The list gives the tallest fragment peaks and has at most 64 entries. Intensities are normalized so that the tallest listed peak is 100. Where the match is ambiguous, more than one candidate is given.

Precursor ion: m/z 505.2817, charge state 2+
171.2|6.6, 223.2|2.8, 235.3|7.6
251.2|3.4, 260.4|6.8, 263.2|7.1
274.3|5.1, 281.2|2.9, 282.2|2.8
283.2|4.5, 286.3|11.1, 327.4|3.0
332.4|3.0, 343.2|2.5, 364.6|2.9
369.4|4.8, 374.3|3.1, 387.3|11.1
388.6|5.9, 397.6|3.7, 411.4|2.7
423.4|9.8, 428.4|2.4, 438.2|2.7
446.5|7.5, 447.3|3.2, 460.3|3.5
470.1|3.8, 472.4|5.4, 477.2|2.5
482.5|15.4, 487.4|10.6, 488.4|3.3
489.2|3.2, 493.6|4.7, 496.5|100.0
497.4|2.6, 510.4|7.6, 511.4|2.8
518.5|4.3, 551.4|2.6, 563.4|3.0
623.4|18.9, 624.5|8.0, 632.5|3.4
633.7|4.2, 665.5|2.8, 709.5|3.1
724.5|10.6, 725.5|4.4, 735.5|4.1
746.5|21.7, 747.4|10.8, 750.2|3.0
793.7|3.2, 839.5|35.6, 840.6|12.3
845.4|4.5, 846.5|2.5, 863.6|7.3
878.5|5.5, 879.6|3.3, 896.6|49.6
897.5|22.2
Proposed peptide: IGDTISYLK
ID confidence: 0.99
PTMs: none
Calculated mass: 1008.5492 Da
Error: -0.3 ppm
Bonds covered: 8 of 8
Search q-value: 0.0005
Neutral mass: 1008.549 Da
Identified fragments: 171.2 -> b2; 260.4 -> y2; 286.3 -> b3; 387.3 -> b4; 423.4 -> y3; 472.4 -> a5; 482.5 -> b5-H2O; 496.5 -> parent-H2O^2; 510.4 -> y4; 511.4 -> y4 iso1; 623.4 -> y5; 624.5 -> y5 iso1; 724.5 -> y6; 725.5 -> y6 iso1; 839.5 -> y7; 840.6 -> y7 iso1; 845.4 -> b8-H2O; 846.5 -> b8-H2O iso1; 863.6 -> b8; 878.5 -> y8-H2O; 896.6 -> y8; 897.5 -> y8 iso1

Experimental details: The study's record names Bathymodiolus thermophilus and Bathymodiolus azoricus. The sample: material: gill tissue. The proteins had been digested by trypsin. The fragment scans are low resolution (about ±0.5 m/z).